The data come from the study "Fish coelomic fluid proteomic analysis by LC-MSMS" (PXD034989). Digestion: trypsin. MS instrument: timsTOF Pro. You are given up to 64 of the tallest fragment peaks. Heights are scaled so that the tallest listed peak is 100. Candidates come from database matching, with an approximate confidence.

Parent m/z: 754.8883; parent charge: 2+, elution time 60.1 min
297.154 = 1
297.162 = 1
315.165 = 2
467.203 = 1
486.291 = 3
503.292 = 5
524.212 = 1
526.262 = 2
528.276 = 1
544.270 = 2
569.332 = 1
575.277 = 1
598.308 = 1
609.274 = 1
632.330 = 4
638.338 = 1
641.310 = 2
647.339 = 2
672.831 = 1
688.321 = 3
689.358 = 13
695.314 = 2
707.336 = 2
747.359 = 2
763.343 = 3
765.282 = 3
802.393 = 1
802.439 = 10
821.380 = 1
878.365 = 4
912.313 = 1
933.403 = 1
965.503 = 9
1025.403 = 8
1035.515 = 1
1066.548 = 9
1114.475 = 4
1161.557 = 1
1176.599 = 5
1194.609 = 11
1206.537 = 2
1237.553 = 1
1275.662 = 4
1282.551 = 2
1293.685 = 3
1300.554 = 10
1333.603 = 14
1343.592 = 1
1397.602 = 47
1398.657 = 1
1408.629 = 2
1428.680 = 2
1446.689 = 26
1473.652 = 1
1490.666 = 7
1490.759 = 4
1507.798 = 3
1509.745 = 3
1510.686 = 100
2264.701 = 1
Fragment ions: 503.292 -> y4, 632.330 -> y5, 689.358 -> y6, 802.439 -> y7, 965.503 -> y8, 1066.548 -> y9, 1194.609 -> y10, 1293.685 -> y11, 647.339 -> y11(2+), 315.165 -> b3, 544.270 -> b5, 707.336 -> b6, 1176.599 -> y10-18, 1275.662 -> y11-18, 638.338 -> y11-18(2+), 297.154 -> b3-18, 526.262 -> b5-18
Peptide: NTVQTYLGELQSR
Conf.: very strong
Lower-ranked matches: none
PTMs: none
Theoretical neutral mass: 1507.7631 Da
Explained intensity: 23%
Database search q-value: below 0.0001